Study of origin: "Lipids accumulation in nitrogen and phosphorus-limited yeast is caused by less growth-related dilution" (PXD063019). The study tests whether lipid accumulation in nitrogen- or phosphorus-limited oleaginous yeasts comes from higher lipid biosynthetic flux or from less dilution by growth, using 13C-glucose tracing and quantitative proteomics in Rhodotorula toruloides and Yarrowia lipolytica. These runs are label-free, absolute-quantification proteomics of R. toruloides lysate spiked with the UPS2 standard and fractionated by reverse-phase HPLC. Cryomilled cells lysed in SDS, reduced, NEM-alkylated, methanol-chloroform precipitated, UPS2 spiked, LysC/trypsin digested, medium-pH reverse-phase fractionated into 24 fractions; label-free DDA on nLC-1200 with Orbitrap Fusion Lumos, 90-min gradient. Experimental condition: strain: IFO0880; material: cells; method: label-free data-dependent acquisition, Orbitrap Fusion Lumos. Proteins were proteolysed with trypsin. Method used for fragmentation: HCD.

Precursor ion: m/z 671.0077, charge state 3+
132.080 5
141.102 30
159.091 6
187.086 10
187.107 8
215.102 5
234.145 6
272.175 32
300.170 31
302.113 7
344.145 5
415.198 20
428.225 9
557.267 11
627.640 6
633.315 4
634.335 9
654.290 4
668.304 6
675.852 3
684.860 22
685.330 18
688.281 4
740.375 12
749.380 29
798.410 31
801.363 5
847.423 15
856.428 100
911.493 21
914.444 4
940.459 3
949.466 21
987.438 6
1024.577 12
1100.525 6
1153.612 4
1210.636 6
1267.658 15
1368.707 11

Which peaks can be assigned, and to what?
234.15 y2 +SK, 428.23 y4 +GH, 557.27 y5 +E, 685.33 y6 +Q, 798.41 y7 +L, 911.49 y8 +L, 1024.58 y9 +L, 1153.61 y10 +E, 1210.64 y11 +G, 1267.66 y12 +G, 634.34 y12 2+, 1368.71 y13 +T, 684.86 y13 2+, 749.38 y14 2+ +E, 856.43 y16 2+ +DV, 949.47 y17 2+ +W, 633.32 y17 3+, 300.17 b2 +LW, 415.20 b3 +D, 987.44 b9, 1100.53 b10 +L, 668.30 y6-NH3, 675.85 y13-H2O 2+, 740.38 y14-H2O 2+, 847.42 y16-H2O 2+, 940.46 y17-H2O 2+, 272.18 a2, 187.11 int. DV-CO, 215.10 int. DV, 302.11 int. WD, 344.15 int. DVE, 159.09 imm W

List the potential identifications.
LWDVETGGELLLQEGHSK [confident]